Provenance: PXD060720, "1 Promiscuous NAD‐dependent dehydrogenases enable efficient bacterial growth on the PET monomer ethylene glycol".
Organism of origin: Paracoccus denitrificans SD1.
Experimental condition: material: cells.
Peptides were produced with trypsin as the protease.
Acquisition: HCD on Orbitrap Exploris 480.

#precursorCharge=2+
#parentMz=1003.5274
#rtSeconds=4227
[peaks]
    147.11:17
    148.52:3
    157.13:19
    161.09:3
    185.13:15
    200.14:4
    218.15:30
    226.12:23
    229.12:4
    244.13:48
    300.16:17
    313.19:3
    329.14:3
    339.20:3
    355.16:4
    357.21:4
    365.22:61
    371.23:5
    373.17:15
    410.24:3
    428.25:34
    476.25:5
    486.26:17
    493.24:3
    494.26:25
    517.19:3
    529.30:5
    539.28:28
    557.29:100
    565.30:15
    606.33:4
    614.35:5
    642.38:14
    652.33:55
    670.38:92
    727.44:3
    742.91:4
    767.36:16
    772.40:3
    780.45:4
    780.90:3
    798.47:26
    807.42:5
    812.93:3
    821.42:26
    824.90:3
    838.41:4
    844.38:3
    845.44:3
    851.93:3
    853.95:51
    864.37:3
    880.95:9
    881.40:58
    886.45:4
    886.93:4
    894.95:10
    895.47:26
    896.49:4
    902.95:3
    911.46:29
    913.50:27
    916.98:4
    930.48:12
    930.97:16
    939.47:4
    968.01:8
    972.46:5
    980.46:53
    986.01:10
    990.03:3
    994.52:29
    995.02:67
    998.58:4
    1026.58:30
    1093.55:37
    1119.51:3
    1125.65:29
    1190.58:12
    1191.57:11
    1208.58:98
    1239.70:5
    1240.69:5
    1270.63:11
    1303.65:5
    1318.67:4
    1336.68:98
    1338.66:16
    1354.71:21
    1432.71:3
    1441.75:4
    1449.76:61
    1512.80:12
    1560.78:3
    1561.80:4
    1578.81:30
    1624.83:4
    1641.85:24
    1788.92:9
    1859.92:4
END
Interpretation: AIDKEIKDIVNDSAEFAK
ID confidence: high
Chemical formula: C88H144N22O31
Precursor error: +1.7 ppm
Intensity explained: 87%
Bonds covered: 17 of 17
Source protein: Pyruvate dehydrogenase E1 component subunit alpha (pdhA, A1B8W4)
Protein's organism: Paracoccus denitrificans
Order not fixed by the main ion series: none
Matched peaks: 147.11 -> y(1), 218.15 -> y(2), 365.22 -> y(3), 494.26 -> y(4), 565.30 -> y(5), 652.33 -> y(6), 767.36 -> y(7), 881.40 -> y(8), 980.46 -> y(9), 1093.55 -> y(10), 1208.58 -> y(11), 1336.68 -> y(12), 1449.76 -> y(13), 1578.81 -> y(14), 853.95 -> y(15)^2+, 911.46 -> y(16)^2+, 968.01 -> y(17)^2+, 185.13 -> b(2), 300.16 -> b(3), 428.25 -> b(4), 557.29 -> b(5), 670.38 -> b(6), 798.47 -> b(7), 913.50 -> b(8), 1026.58 -> b(9), 1125.65 -> b(10), 1239.70 -> b(11), 1354.71 -> b(12), 1441.75 -> b(13), 1512.80 -> b(14), 821.42 -> b(15)^2+, 1788.92 -> b(16), 894.95 -> b(16)^2+, 1859.92 -> b(17), 930.48 -> b(17)^2+, 200.14 -> y(2)-H2O, 476.25 -> y(4)-H2O, 864.37 -> y(8)-NH3, 1190.58 -> y(11)-H2O, 1318.67 -> y(12)-H2O, 1560.78 -> y(14)-H2O, 780.90 -> y(14)-H2O^2+, 845.44 -> y(15)-NH3^2+, 902.95 -> y(16)-NH3^2+, 410.24 -> b(4)-H2O, 539.28 -> b(5)-H2O, 780.45 -> b(7)-H2O, 886.45 -> b(16)-NH3^2+, 157.13 -> a(2), 529.30 -> a(5), 642.38 -> a(6), 994.52 -> prec-H2O^2+, 995.02 -> prec-NH3^2+, 229.12 -> internal ID, 244.13 -> internal DK, 329.14 -> internal VND, 355.16 -> internal DKE-H2O, 357.21 -> internal IDK, 371.23 -> internal KEI, 373.17 -> internal DKE, 486.26 -> internal IDKE, 930.97 -> b(17)^2+ iso1, 1240.69 -> b(11) iso1